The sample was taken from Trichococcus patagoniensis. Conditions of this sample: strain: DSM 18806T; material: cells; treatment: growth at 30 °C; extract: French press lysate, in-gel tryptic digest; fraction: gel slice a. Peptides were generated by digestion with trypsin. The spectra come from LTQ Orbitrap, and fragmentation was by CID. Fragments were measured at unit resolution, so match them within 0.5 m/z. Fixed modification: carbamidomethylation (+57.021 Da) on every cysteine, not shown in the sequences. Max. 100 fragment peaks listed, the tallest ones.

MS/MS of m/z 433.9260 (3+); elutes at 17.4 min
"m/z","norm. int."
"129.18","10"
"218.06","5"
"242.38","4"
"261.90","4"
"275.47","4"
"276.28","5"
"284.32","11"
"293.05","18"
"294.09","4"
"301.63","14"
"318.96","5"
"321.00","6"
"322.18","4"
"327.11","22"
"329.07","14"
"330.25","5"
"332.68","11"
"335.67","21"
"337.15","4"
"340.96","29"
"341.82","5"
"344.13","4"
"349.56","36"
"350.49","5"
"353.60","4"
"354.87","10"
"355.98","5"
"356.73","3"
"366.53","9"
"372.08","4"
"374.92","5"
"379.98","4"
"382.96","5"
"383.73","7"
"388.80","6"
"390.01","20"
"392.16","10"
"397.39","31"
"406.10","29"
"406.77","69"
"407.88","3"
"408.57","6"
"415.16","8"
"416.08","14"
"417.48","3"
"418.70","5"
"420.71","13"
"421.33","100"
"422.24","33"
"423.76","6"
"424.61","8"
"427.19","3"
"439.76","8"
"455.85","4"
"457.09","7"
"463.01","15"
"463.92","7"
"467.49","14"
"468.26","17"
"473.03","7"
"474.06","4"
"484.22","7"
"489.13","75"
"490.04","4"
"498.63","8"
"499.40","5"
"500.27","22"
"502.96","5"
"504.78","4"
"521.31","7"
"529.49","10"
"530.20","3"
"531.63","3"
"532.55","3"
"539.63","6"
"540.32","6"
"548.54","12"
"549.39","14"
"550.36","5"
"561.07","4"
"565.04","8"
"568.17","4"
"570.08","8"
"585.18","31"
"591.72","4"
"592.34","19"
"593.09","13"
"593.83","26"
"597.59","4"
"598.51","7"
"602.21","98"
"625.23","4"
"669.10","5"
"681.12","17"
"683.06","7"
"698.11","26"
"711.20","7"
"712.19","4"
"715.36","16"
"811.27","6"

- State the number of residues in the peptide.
  11 amino acid residues.

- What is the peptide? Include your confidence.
  IKSQQLLVNEK - 99%

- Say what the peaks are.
  602.21  y5
489.13  y4
349.56  b6++
585.18  b5
397.39  b7-H2O++
406.10  b7++
593.83  y10++
390.01  y3
715.36  y6
329.07  b3
301.63  y5++
457.09  b4
372.08  y3-H2O
490.04  y4 iso1